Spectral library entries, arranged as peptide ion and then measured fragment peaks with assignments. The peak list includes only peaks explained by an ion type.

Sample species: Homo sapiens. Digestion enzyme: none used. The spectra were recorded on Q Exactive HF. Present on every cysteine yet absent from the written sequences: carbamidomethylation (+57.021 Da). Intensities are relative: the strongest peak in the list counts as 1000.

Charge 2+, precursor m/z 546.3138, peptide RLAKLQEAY
(84.045,285) [immonium E-H2O]
(84.081,165) [immonium K-NH3]
(86.097,613) [immonium L/I]
(101.071,115) [immonium Q]
(102.055,129) [immonium E]
(136.076,528) [immonium Y]
(182.082,606) [y1]
(253.118,118) [y2]
(282.703,116) [b5-H2O++]
(341.230,303) [b3]
(364.150,274) [y3-H2O]
(420.259,182) [b7++]
(446.773,87) [b8-H2O++]
(447.267,195) [b8-NH3++]
(564.397,77) [b5-H2O]
(582.407,78) [b5]
(693.441,83) [b6-NH3]
(710.467,309) [b6]
(839.504,95) [b7]
(882.552,470) [a8]
(910.547,1000) [b8]
Estimated confidence: near certain

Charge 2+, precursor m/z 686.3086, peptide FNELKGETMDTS
(102.056,180) [immonium E]
(104.054,157) [immonium M]
(120.081,1000) [immonium F]
(189.088,232) [y2-H2O]
(207.098,436) [y2]
(245.093,156) [b2-NH3]
(262.119,332) [b2]
(304.114,174) [y3-H2O]
(357.177,111) [int(NEL)]
(371.231,124) [int(ELK)]
(391.162,353) [b3]
(504.245,184) [b4]
(677.309,163) [precursor-H2O++]
(818.407,185) [b7]
(850.364,116) [y8-H2O]
(901.450,132) [b8-H2O]
(919.454,261) [b8]
(981.459,133) [y9]
(1147.515,128) [b10-H2O]
(1165.528,681) [b10]
Estimated confidence: near certain

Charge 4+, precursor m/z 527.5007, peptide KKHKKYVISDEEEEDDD
(231.062,245) [y2-H2O]
(249.073,241) [y2]
(257.199,121) [b2]
(513.337,172) [b8++]
(556.850,168) [b9++]
(605.859,124) [b10-NH3++]
(734.898,113) [b12-NH3++]
(1227.723,911) [b10]
(1356.768,735) [b11]
(1485.811,1000) [b12]
(1614.855,939) [b13]
Estimated confidence: near certain